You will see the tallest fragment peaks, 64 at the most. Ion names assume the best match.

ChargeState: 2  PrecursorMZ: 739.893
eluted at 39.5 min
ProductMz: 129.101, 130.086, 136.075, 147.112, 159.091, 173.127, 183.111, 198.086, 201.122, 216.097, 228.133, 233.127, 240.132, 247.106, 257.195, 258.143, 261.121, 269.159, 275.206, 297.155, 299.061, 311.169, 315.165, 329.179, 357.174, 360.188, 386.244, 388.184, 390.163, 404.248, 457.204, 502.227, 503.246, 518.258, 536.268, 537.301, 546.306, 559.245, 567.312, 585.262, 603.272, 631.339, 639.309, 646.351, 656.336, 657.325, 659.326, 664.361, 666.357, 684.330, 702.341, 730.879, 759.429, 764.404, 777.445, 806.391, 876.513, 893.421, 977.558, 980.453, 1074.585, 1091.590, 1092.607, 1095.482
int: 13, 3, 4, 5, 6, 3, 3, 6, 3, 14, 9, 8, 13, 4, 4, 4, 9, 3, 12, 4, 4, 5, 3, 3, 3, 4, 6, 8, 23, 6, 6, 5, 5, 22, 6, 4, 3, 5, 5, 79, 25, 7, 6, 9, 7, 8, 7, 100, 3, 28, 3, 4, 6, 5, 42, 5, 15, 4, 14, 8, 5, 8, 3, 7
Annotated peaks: 147.112 (y1), 275.206 (y2), 404.248 (y3), 567.312 (y4), 664.361 (y5), 777.445 (y6), 876.513 (y7), 977.558 (y8), 546.306 (y9^2), 388.184 (b3), 502.227 (b4), 603.272 (b5), 702.341 (b6), 129.101 (y1-H2O), 130.086 (y1-NH3), 257.195 (y2-H2O), 646.351 (y5-H2O), 759.429 (y6-H2O), 1074.585 (y9-NH3), 537.301 (y9-H2O^2), 585.262 (b5-H2O), 684.330 (b6-H2O), 247.106 (a2), 360.188 (a3), 173.127 (internal TV-CO), 183.111 (internal TV-H2O), 198.086 (internal NT-H2O), 201.122 (internal TV), 216.097 (internal NT), 228.133 (internal LN), 233.127 (internal PY-CO), 240.132 (internal EK-H2O), 258.143 (internal EK), 261.121 (internal PY), 297.155 (internal NTV-H2O), 311.169 (internal LNT-H2O), 315.165 (internal NTV), 329.179 (internal LNT), 390.163 (internal PYE), 503.246 (internal IPYE), 518.258 (internal PYEK), 136.075 (imm Y)
Proposed sequence: [Gln->pyro-Glu]-QYLNTVIPYEKK (firm)
Modified residues: cyclisation to pyroglutamate on the N-terminus
Formula: C70H107N15O20
Intensity explained: 82%
Precursor neutral mass: 1477.771 Da

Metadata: Material from Homo sapiens was analysed. Cleaved with trypsin. The technique used to fragment the peptides was HCD.